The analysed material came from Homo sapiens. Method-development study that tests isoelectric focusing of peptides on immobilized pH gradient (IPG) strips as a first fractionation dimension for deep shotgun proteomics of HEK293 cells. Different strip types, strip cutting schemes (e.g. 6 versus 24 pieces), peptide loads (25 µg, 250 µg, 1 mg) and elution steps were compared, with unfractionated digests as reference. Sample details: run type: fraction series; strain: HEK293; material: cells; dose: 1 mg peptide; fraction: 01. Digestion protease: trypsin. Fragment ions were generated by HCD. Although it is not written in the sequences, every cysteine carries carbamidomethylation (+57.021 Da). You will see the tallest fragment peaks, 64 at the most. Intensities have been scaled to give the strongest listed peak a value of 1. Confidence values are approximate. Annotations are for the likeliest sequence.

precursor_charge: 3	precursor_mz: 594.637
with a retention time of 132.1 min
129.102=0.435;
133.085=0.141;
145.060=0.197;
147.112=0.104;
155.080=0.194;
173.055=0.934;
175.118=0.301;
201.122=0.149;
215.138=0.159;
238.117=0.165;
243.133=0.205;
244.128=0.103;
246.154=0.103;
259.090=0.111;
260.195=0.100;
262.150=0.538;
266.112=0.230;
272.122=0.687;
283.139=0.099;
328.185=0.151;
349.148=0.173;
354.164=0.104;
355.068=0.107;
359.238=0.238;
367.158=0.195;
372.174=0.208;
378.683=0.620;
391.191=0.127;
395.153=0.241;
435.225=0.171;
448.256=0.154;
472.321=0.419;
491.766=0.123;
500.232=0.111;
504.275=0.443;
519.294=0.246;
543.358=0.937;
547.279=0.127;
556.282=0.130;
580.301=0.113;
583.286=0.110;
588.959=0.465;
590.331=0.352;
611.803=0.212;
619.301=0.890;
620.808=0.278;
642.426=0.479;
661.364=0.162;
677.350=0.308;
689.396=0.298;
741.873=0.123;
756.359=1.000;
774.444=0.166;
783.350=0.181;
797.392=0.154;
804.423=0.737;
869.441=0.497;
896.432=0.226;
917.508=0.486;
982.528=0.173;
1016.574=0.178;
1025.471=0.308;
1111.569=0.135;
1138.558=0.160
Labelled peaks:
| m/z | ion |
|---|---|
| 175.118 | y1 |
| 262.150 | y2 |
| 391.191 | y3 |
| 504.275 | y4 |
| 619.301 | y5 |
| 756.359 | y6 |
| 378.683 | y6++ |
| 869.441 | y7 |
| 435.225 | y7++ |
| 982.528 | y8 |
| 491.766 | y8++ |
| 1111.569 | y9 |
| 556.282 | y9++ |
| 620.808 | y10++ |
| 677.350 | y11++ |
| 741.873 | y12++ |
| 244.128 | y4-NH3++ |
| 547.279 | y9-H2O++ |
| 611.803 | y10-H2O++ |
| 797.392 | y13-NH3++ |
| 283.139 | b2-NH3 |
| 783.350 | b6-NH3 |
| 896.432 | b7-NH3 |
| 588.959 | parent-NH3+++ |
| 215.138 | int(EL-CO) |
| 243.133 | int(EL) |
| 259.090 | int(EE) |
| 354.164 | int(ELE-H2O) |
| 372.174 | int(ELE) |
| 500.232 | int(QELE) |
Ranked matches:
1. [Carbamyl]-KQELEEILHDLESR 0.99
Mods: carbamylation on the N-terminus | Formula: C75H124N22O28 | Calculated mass: 1780.8955 Da | Explained intensity: 46% | Source protein: Myosin-10 (MYH10, P35580) | Precursor neutral mass: 1780.889 Da